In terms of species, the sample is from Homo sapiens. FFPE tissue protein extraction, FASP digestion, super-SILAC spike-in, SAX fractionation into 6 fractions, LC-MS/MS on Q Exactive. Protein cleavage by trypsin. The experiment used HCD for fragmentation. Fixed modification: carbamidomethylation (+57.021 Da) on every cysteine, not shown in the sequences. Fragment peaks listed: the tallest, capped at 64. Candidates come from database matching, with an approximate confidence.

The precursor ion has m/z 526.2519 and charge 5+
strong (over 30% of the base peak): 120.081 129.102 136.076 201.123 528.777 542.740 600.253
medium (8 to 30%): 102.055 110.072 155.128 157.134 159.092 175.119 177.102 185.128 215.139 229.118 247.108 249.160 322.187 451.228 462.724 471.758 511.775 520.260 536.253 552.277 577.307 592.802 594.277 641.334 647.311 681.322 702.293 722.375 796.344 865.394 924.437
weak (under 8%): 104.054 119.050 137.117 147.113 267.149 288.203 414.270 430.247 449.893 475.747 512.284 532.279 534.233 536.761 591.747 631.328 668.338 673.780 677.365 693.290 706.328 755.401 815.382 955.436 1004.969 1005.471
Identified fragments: 102.055 immonium E, 110.072 immonium H, 120.081 immonium F, 136.076 immonium Y, 157.134 AL-CO internal, 175.119 y1, 185.128 AL internal, 201.123 LD-CO internal, 215.139 LT internal, 229.118 LD internal, 322.187 y2, 414.270 b4, 451.228 y3, 462.724 y7^2, 471.758 b8^2, 520.260 b9-NH3^2, 528.777 b9^2, 534.233 y8-NH3^2, 542.740 y8^2, 552.277 y4, 577.307 b10^2, 591.747 y9-NH3^2, 600.253 y9^2, 641.334 b12^2, 673.780 y10^2, 681.322 y5, 693.290 y11-H2O^2, 702.293 y11^2, 796.344 y6, 924.437 y7
Interpretation: KLTALDYHNPAGFN(deam)CKDETEFR, very strong
Modified residues: deamidation on N14
Chemical formula: C115H171N31O38S
Calculated mass: 2626.2122 Da
Backbone bonds with an ion: 15 of 21
Organism: Homo sapiens
Order not shown by the fragments: K1-A4, L5-H8